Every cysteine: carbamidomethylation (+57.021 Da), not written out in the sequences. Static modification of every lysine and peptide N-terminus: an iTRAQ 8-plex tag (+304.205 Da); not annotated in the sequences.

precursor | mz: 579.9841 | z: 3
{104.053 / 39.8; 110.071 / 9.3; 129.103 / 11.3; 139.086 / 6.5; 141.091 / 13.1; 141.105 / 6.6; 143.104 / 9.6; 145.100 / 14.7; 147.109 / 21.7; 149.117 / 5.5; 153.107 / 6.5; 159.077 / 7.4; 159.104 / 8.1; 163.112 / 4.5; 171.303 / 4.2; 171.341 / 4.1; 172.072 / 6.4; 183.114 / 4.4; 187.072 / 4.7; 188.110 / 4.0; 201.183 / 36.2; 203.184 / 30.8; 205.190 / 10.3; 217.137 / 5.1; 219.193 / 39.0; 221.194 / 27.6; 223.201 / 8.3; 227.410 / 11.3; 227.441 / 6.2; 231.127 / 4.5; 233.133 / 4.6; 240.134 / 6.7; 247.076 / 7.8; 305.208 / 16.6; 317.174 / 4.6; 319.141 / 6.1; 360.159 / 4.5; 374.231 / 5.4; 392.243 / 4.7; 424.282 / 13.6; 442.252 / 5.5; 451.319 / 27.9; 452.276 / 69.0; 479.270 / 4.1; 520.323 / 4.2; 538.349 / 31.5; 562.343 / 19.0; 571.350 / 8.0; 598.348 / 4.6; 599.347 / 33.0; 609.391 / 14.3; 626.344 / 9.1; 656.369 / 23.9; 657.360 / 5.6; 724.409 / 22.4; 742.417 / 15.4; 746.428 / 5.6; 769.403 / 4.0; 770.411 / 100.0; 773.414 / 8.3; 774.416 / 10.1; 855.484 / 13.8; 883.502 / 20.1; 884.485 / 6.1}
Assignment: FFGNLMDASK (prob. 99%)
Molecular formula: C65[13C]14H124N18[15N]2O21S
Precursor mass error: -4.4 ppm
Share of listed intensity explained: 50%
Bonds covered: 9 of 9
Order not shown by the fragments: none
What each peak is:
b4: 770.41
b1: 452.28
imm(M): 104.05
b2: 599.35
y2: 538.35
y1: 451.32
b3: 656.37
y4: 724.41
b5: 883.50
a4: 742.42
y3: 609.39
a1: 424.28
a2: 571.35
internal MD: 247.08
internal AS: 159.08
internal GN: 172.07
internal FGN: 319.14
internal DA: 187.07
internal LMD: 360.16

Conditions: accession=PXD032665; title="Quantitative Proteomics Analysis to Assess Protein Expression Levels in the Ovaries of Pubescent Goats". Organism(s): Capra hircus. Sample conditions: strain: Anhui white goat; material: ovary; itraq mix: prepubertal and pubertal ovaries. For digestion, trypsin was used. Instrument: Q Exactive HF.